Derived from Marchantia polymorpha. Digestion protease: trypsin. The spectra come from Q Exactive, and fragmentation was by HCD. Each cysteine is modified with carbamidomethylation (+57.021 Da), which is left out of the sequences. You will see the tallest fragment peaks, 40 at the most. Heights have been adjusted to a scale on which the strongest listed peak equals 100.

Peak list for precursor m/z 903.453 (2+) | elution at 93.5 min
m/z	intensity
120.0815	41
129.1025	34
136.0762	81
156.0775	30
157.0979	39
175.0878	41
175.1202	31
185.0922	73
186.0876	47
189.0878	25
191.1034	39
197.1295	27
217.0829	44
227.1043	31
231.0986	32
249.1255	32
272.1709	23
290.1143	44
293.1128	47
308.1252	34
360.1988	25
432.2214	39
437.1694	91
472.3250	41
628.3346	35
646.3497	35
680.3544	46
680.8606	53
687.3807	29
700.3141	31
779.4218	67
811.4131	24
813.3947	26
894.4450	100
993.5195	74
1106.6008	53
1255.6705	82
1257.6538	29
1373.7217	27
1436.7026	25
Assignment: SETDPGLLVSQYGVAGGR (highly likely, 90%)
Elemental formula: C77H124N22O28
Residues the ladder does not order: S1-E2, T3-D4, P5-L7, S10-V14, A15-G17
Fragment annotation:
136.0762  Y immonium
175.1202  y1
186.0876  AGG internal
189.0878  a2
217.0829  b2
360.1988  y4
687.3807  y14++
700.3141  b7
813.3947  b8
894.4450  y9
993.5195  y10
1106.6008  y11